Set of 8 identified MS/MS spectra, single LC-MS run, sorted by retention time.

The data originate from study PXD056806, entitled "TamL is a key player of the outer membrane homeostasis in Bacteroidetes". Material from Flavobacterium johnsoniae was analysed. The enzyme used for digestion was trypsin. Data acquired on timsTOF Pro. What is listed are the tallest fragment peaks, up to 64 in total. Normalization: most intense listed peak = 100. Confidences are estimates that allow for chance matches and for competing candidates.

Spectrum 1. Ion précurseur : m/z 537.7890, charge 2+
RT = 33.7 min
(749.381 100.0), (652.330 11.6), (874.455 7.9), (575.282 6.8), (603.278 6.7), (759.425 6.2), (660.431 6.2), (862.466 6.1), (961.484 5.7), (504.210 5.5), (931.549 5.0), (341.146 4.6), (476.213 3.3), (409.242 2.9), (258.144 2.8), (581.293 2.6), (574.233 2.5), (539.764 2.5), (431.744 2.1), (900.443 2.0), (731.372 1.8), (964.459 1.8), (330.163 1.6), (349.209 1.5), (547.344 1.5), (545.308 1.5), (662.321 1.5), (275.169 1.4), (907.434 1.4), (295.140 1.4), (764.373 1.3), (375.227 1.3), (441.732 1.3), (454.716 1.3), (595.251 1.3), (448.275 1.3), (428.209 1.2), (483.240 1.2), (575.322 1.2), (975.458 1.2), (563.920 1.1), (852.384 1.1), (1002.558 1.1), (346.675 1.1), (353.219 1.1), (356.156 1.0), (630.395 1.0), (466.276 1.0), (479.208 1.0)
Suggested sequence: LSDEEILQK
Probability: 90%
PTMs: none; Cleavages seen: 5 of 8; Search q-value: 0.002; From protein: tRNA (guanosine(18)-2'-O)-methyltransferase (trmH, A0A1M6WMH3); Position in protein: 187-195; Order not shown by the fragments: Q8-K9
What each peak is: 258.144 = y2-NH3; 275.169 = y2; 574.233 = b5; 759.425 = y6; 874.455 = y7; 961.484 = y8

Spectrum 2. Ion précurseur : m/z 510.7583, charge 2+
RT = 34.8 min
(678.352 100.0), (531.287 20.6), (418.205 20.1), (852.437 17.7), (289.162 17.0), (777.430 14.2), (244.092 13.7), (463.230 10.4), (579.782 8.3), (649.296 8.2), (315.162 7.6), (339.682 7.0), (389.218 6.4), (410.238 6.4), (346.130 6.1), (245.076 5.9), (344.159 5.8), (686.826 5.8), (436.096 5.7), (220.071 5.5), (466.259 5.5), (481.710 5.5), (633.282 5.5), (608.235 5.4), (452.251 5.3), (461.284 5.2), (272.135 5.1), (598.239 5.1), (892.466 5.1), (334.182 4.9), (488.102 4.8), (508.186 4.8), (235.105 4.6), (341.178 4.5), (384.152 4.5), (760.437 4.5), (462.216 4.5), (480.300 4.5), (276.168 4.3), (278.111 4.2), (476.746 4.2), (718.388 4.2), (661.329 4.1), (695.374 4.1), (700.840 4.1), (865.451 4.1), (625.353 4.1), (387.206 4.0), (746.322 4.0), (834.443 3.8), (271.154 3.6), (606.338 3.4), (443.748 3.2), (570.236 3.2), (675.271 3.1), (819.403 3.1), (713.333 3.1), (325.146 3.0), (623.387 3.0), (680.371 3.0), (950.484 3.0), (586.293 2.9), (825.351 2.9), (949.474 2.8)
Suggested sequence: AGDVFLENR
Probability: 99%
PTMs: none; Cleavages seen: 7 of 8; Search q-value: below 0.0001; Order not shown by the fragments: N8-R9
What each peak is: 244.092 = b3; 272.135 = y2-NH3; 289.162 = y2; 325.146 = b4-H2O; 339.682 = y5(2+); 389.218 = y6(2+); 418.205 = y3; 531.287 = y4; 661.329 = y5-NH3; 678.352 = y5; 777.430 = y6; 892.466 = y7; 949.474 = y8; 950.484 = y8 iso1

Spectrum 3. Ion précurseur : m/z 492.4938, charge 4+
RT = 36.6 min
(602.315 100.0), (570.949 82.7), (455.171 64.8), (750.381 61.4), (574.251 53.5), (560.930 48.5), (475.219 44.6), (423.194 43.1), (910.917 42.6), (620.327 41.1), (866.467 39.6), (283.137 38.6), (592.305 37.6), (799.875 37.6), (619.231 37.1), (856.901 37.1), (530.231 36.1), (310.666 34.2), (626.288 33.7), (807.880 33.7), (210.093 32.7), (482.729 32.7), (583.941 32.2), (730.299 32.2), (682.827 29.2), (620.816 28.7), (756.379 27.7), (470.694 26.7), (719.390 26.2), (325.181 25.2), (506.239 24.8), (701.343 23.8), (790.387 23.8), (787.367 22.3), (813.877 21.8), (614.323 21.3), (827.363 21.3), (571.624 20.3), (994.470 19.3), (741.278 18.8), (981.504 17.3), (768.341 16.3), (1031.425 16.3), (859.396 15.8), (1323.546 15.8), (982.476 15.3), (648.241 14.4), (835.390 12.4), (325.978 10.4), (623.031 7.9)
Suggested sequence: AANPNNFEKDFVETDKK
Probability: 90%
PTMs: none; Cleavages seen: 7 of 16; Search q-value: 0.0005; From protein: Cytochrome c-type biogenesis protein CcsB (SAMN05444388_11031, A0A1M5SLW5); Position in protein: 648-664; Order not shown by the fragments: A1-N3, P4-N5, N6-K9, E13-K16
What each peak is: 310.666 = y5(2+); 482.729 = y8-NH3(2+); 570.949 = y14(3+); 602.315 = y5-H2O; 620.327 = y5; 719.390 = y6; 750.381 = y12(2+); 866.467 = y7; 910.917 = b16(2+); 981.504 = y8

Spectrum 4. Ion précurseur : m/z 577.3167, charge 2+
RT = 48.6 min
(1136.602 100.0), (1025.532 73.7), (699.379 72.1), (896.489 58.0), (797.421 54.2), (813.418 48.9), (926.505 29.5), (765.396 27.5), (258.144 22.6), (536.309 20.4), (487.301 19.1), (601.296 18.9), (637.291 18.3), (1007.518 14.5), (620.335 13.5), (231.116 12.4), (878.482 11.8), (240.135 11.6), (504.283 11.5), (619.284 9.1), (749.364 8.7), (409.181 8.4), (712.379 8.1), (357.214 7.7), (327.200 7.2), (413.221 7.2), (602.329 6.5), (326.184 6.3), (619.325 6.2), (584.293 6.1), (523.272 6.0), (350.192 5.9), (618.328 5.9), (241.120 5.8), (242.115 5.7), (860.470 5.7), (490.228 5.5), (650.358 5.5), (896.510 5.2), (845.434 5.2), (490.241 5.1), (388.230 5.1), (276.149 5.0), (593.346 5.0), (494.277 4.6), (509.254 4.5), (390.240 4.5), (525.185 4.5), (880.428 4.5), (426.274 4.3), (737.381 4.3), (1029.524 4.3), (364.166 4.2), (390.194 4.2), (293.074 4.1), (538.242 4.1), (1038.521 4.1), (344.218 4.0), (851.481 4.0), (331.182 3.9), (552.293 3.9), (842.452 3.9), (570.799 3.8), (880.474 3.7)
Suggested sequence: KEVFNFIEK
Probability: 99%
PTMs: none; Cleavages seen: 8 of 8; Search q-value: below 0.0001; From protein: RagB/SusD domain protein (Fjoh_3126, A5FF76); Position in protein: 178-186; Order not shown by the fragments: none
What each peak is: 240.135 = b2-H2O; 241.120 = b2-NH3; 258.144 = b2; 357.214 = b3; 490.228 = internal EVFN; 504.283 = b4; 536.309 = y4; 601.296 = b5-NH3; 618.328 = b5; 650.358 = y5; 765.396 = b6; 797.421 = y6; 860.470 = b7-H2O; 878.482 = b7; 896.489 = y7; 1007.518 = b8; 1025.532 = y8

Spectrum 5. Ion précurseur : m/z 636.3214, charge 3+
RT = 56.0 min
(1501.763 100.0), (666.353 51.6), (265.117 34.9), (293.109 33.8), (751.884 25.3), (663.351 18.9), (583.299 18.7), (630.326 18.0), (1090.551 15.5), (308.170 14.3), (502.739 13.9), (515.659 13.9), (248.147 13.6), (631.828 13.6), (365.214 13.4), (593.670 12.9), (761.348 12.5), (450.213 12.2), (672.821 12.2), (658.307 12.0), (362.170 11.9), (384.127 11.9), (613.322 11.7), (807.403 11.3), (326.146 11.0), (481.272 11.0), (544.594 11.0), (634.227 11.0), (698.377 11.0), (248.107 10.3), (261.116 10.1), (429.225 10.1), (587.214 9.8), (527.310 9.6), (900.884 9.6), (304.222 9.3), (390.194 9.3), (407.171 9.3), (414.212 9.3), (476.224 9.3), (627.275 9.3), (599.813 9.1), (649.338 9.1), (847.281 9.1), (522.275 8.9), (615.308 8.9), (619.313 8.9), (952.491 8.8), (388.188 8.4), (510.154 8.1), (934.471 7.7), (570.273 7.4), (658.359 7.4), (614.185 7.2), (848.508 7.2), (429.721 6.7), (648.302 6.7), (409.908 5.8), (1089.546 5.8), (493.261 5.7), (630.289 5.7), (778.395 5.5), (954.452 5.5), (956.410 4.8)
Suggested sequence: EYIGNAAVHGQMATVFAK
Probability: 90%
PTMs: none; Cleavages seen: 6 of 17; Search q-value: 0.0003; Order not shown by the fragments: E1-Y2, G4-A6, A7-V8, G10-V15, F16-K18
What each peak is: 265.117 = a2; 293.109 = b2; 308.170 = internal AVH; 365.214 = y3; 388.188 = b3-H2O; 630.289 = b6-H2O; 630.326 = y12(2+); 648.302 = b6; 934.471 = y9-H2O; 952.491 = y9; 1089.546 = y10; 1501.763 = y15

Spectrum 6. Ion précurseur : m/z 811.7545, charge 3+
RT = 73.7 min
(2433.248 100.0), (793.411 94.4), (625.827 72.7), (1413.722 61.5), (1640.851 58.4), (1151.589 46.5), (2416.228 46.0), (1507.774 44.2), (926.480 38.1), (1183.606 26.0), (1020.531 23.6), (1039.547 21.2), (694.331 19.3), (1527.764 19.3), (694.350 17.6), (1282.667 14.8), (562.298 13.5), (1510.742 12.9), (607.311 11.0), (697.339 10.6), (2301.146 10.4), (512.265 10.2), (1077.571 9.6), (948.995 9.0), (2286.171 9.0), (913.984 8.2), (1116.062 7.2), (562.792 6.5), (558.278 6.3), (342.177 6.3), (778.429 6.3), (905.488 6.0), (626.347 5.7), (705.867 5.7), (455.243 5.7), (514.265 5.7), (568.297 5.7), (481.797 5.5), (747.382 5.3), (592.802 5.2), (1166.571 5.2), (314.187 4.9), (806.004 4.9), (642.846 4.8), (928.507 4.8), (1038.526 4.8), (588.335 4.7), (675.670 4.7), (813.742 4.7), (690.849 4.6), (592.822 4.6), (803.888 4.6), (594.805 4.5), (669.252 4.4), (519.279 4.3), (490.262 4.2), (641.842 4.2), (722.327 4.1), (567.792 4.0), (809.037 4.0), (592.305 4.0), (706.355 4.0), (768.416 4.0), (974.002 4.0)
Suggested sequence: MPLKNVENPQVYNIVSSELMK
Probability: 90%
PTMs: none; Cleavages seen: 9 of 20; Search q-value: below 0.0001; Order not shown by the fragments: M1-N8, S17-K21
What each peak is: 314.187 = a3; 490.262 = internal VYNI; 512.265 = b9(2+); 567.792 = b10-NH3(2+); 568.297 = b10-NH3(2+) iso1; 592.305 = y10(2+); 592.802 = y10(2+) iso1; 607.311 = y5; 625.827 = b11(2+); 641.842 = y11(2+); 694.350 = y6; 705.867 = y12(2+); 793.411 = y7; 913.984 = b16(2+); 926.480 = b8; 948.995 = b17-NH3(2+); 1020.531 = y9; 1151.589 = b10; 1166.571 = y10-NH3; 1183.606 = y10; 1282.667 = y11; 1413.722 = b12; 1507.774 = y13; 1510.742 = b13-NH3; 1527.764 = b13; 1640.851 = b14; 2433.248 = prec

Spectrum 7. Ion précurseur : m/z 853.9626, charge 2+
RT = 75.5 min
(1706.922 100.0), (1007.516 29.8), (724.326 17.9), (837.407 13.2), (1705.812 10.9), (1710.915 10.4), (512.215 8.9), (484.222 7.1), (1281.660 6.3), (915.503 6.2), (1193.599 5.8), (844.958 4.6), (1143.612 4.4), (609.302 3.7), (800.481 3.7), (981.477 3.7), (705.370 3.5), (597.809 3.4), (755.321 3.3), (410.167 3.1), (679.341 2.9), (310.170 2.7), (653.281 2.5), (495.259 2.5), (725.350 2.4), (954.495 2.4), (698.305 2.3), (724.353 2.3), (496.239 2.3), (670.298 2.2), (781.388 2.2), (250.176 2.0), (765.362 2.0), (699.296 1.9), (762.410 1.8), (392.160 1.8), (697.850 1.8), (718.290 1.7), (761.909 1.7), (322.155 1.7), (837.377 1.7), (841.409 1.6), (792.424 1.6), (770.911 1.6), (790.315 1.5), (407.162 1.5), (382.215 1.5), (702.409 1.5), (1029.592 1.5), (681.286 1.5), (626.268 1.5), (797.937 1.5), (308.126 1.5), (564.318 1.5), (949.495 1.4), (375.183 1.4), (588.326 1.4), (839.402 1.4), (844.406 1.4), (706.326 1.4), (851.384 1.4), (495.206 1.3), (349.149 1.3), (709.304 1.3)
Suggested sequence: LALEHDIDVLWVGAR
Probability: 90%
PTMs: none; Cleavages seen: 7 of 14; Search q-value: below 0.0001; Order not shown by the fragments: L1-A2, E4-H5, V9-L10, W11-R15
What each peak is: 564.318 = b5; 588.326 = y5; 679.341 = b6; 705.370 = y12(2+); 761.909 = y13(2+); 762.410 = y13(2+) iso1; 792.424 = b7; 800.481 = y7; 844.958 = prec-H2O(2+); 915.503 = y8; 1143.612 = y10; 1706.922 = prec
Probably mixed in: SGFGYWGILNNNAYK [z=2] - 349.149 = b4; 495.259 = y4; 512.215 = b5; 609.302 = y5; 755.321 = b7; 981.477 = b9

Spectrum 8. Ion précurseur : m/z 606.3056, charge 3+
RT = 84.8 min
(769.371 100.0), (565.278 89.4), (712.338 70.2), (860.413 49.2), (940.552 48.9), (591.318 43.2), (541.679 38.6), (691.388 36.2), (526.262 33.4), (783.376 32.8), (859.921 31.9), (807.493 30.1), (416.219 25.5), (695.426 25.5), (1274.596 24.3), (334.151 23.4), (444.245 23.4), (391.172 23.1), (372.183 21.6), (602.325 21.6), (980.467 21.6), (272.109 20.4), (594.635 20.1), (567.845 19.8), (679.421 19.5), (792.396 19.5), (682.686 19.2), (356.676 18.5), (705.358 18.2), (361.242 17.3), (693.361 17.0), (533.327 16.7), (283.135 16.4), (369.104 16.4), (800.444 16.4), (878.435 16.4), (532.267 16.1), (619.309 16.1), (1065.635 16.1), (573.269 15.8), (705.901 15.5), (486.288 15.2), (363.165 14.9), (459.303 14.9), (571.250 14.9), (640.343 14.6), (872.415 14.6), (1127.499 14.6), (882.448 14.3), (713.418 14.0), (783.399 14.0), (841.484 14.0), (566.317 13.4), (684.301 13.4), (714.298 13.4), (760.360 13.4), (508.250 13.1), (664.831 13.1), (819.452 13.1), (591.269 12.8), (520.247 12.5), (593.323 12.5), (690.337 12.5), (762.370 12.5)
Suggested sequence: VTVDKFEASAGWFMTK
Probability: 90%
PTMs: none; Cleavages seen: 5 of 15; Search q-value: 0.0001; From protein: Porin (SAMN05444388_101124, A0A1M5FVJ1); Position in protein: 421-436; Order not shown by the fragments: V1-K5, E7-A10, F13-K16
What each peak is: 356.676 = y5(2+); 508.250 = y4-H2O; 526.262 = y4; 712.338 = y5; 769.371 = y6; 980.467 = y9-H2O; 1127.499 = y10; 1274.596 = y11